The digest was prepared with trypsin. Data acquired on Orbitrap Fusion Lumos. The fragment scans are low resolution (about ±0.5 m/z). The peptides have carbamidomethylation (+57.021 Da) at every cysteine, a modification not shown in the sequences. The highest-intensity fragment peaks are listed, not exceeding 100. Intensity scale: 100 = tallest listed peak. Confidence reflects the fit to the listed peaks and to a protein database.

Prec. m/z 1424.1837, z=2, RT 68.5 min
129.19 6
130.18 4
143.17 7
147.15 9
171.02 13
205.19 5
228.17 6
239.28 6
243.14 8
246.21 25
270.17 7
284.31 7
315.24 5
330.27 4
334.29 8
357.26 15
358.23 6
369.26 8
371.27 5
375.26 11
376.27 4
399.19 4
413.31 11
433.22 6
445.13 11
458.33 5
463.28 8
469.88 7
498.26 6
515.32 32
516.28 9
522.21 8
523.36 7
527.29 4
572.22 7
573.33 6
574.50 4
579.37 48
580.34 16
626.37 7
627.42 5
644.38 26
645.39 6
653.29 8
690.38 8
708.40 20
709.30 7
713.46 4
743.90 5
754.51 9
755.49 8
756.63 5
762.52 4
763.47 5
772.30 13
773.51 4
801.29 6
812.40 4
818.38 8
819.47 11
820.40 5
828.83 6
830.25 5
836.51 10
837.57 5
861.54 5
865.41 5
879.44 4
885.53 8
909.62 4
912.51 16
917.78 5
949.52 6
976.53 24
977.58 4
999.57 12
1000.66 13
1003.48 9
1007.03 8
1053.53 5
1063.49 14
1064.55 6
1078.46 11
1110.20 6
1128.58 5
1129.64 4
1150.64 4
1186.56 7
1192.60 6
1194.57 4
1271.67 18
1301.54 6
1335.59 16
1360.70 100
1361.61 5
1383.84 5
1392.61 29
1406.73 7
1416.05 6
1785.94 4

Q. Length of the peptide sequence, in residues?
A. Length: 25 residues.

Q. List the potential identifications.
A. {"AVIESENSAERDQLLENLQEGM(ox)EVK": "almost certain"}

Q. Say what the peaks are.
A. 147.15 y1, 246.21 y2, 375.26 y3, 522.21 y4, 579.37 y5, 708.40 y6, 836.51 y7, 949.52 y8, 1063.49 y9, 1192.60 y10, 909.62 y15++, 1110.20 y19++, 171.02 b2, 284.31 b3, 413.31 b4, 1186.56 b11, 129.19 y1-H2O, 228.17 y2-H2O, 357.26 y3-H2O, 690.38 y6-H2O, 818.38 y7-H2O, 1000.66 y17-H2O++, 812.40 b8-H2O, 143.17 a2, 819.47 y7-NH3 or b15-H2O++, 580.34 y5 isotope, 709.30 y6 isotope, 837.57 y7 isotope, 1064.55 y9 isotope

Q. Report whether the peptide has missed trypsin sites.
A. The peptide has 1, after R11.

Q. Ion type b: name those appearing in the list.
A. b2, b3, b4 and b11.

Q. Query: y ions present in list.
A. y1, y2, y3, y4, y5, y6, y7, y8, y9, y10, y15 and y19.

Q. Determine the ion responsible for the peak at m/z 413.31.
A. What appears at m/z 413.31 is b4, namely the first 4 residues (AVIE), charge 1+.